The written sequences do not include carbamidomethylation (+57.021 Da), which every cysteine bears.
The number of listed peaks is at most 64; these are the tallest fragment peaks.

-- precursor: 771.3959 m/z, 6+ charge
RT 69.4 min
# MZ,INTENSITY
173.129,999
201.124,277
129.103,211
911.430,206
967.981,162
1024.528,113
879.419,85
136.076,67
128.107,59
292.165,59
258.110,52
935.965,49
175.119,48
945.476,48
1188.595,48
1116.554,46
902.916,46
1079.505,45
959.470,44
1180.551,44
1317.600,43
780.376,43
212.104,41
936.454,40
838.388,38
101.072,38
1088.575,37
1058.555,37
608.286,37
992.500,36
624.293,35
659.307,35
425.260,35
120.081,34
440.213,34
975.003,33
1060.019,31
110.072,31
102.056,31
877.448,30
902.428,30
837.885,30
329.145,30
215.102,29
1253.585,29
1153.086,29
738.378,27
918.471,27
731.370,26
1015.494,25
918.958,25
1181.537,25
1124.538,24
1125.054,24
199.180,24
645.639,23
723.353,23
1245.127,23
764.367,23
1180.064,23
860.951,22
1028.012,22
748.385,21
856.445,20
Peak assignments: 173.129 -> a2, 201.124 -> b2, 911.430 -> y14^2, 967.981 -> y15^2, 879.419 -> y14-64^2, 136.076 -> Imm-Y, 292.165 -> int. YK, 258.110 -> int. EQ, 935.965 -> y15-64^2, 175.119 -> y1, 1188.595 -> y19^2, 902.916 -> y14-17^2, 1079.505 -> y8, 1180.551 -> y9, 1317.600 -> y10, 780.376 -> y12^2, 212.104 -> int. PN, 838.388 -> y13^2+i, 101.072 -> Imm-Q, 659.307 -> y10^2, 425.260 -> y3, 120.081 -> Imm-F, 440.213 -> int. PNLD, 1060.019 -> y17^2, 110.072 -> Imm-H, 102.056 -> Imm-E, 902.428 -> y14-18^2, 837.885 -> y13^2, 329.145 -> int. QEA, 215.102 -> int. VD, 1015.494 -> y16-18^2, 1124.538 -> y18^2, 645.639 -> y15^3, 723.353 -> y11^2, 1245.127 -> y20^2, 1180.064 -> y19-17^2
Sequence: SIVDYKPNLDLLEQQHQLIQEALIFDNKHTNYTM(+15.99)EHIR (90%)
Formula: C205H320N56O64S; Share of listed intensity explained: 71%; Source protein: Alpha-actinin-4 (ACTN4, O43707); Observed mass: 4622.332 Da; Residues the ladder does not order: S1-I2, V3-L18, A22-L23, N31-E35, H36-I37

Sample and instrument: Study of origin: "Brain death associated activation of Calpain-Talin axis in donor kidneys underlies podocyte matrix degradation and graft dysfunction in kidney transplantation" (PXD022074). This sample is of Homo sapiens origin. The sample: run type: fraction series; material: kidney cortex biopsy, pooled; fraction: gel slice 07. Enzyme used for proteolysis: trypsin. Source instrument: Q Exactive HF.